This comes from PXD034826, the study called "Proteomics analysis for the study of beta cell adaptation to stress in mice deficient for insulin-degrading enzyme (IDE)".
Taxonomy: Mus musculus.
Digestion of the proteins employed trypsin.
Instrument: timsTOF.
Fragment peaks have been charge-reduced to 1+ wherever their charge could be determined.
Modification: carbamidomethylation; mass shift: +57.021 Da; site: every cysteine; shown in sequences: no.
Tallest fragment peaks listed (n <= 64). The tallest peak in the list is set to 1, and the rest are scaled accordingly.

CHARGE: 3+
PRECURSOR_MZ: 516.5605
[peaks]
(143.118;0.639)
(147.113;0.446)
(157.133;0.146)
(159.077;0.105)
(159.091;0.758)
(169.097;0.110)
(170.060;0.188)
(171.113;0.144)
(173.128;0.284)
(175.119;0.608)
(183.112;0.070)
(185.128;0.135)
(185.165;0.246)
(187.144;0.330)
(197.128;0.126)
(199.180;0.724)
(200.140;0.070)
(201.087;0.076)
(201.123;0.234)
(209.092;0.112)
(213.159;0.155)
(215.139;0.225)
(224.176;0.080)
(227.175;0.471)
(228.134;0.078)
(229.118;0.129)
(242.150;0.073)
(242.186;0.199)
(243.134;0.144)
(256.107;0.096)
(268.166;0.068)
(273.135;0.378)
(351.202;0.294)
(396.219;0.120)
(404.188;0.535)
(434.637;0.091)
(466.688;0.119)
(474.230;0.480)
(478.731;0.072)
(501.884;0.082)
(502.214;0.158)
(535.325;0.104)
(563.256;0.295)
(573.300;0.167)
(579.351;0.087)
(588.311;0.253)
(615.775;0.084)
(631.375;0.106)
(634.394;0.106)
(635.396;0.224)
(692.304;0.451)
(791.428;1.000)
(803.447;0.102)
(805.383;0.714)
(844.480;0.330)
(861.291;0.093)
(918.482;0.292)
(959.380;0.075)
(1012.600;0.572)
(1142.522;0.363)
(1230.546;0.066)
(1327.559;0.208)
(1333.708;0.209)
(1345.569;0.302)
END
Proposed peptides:
* TTDGVYEGVAIGGDR with a calcium ion in place of two protons (+37.947 Da) (unlocalised), probability 0.40
Observed mass: 1546.660 Da
Fragment annotation: 175.119 y1, 404.188 y4, 588.311 y6, 615.775 y12(2+), 861.291 b8, 1230.546 y12, 1327.559 y13-H2O, 1345.569 y13